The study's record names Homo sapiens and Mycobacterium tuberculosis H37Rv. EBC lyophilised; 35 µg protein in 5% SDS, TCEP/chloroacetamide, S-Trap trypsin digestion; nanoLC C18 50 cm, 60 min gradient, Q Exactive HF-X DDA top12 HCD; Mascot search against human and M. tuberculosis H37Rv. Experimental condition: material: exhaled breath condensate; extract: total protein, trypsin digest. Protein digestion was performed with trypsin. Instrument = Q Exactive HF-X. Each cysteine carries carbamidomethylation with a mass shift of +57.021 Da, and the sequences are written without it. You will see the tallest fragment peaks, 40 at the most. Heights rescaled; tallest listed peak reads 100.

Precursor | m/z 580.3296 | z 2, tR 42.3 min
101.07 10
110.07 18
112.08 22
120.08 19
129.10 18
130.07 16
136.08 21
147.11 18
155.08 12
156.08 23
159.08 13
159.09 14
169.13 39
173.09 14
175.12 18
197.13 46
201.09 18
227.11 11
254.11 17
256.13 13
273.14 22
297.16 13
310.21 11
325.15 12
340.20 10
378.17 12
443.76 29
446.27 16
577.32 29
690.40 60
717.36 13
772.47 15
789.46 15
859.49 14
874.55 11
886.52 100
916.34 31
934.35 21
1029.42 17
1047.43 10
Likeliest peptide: SSVPVIMVTAR (99%)
PTMs: none; Chemical formula: C50H90N14O15S; Monoisotopic mass: 1158.6431 Da; Precursor error: +1.4 ppm; Matched intensity: 35%; Protein match: Sensory transduction protein RegX3 (regX3, P9WGL9); Residues: 71-81; Neutral mass: 1158.645 Da; Order taken from the database: S1-V3, V8-A10
Peak assignments:
101.07 10 unassigned
110.07 18 unassigned
112.08 22 unassigned
120.08 19 unassigned
129.10 18 unassigned
130.07 16 unassigned
136.08 21 unassigned
147.11 18 unassigned
155.08 12 unassigned
156.08 23 unassigned
159.08 13 unassigned
159.09 14 unassigned
169.13 39 unassigned
173.09 14 unassigned
175.12 18 y(1)
197.13 46 unassigned
201.09 18 unassigned
227.11 11 unassigned
254.11 17 unassigned
256.13 13 b(3)-H2O
273.14 22 unassigned
297.16 13 unassigned
310.21 11 internal-PVI
325.15 12 unassigned
340.20 10 unassigned
378.17 12 unassigned
443.76 29 y(8)++
446.27 16 y(4)
577.32 29 y(5)
690.40 60 y(6)
717.36 13 unassigned
772.47 15 unassigned
789.46 15 y(7)
859.49 14 unassigned
874.55 11 unassigned
886.52 100 y(8)
916.34 31 unassigned
934.35 21 unassigned
1029.42 17 unassigned
1047.43 10 unassigned